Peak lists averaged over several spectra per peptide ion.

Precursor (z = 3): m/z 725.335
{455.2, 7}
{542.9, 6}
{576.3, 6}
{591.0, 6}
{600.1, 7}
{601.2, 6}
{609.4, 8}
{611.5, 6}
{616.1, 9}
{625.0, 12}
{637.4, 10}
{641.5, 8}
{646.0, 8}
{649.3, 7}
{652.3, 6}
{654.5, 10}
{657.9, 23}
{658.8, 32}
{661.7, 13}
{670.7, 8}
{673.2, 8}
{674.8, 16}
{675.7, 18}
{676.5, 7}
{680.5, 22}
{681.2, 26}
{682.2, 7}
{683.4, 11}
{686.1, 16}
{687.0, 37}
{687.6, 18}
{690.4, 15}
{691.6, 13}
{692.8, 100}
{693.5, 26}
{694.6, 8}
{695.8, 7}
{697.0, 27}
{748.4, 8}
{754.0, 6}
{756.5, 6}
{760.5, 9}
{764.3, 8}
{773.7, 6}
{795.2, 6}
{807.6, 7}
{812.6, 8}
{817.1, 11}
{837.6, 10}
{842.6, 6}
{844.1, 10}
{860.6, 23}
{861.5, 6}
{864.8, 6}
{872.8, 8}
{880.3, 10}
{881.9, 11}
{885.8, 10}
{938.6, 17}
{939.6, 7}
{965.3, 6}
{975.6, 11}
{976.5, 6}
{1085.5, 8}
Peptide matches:
#1 HGFIKSNS[Phospho]TFDGLNIDNSK | 50%
#2 HGFIKSNST[Phospho]FDGLNIDNSK | 40%
Protein match: Plasmepsin II (PMII, Q8I6V3)
Matched peaks (best match): 576.3 y5 | 690.4 y6 +N | 975.6 y9 +DGL | 455.2 b4 | 657.9 b11++ | 842.6 y8-H2O | 637.4 b12-H3PO4++ | 807.6 b15-H3PO4++ | 860.6 y8 or y15++ | 692.8 p-H3PO4+++ | 976.5 y9 iso1

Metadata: The sample originates from Plasmodium falciparum. Fragmentation by CID. Fragments were measured at unit resolution, so match them within 0.5 m/z.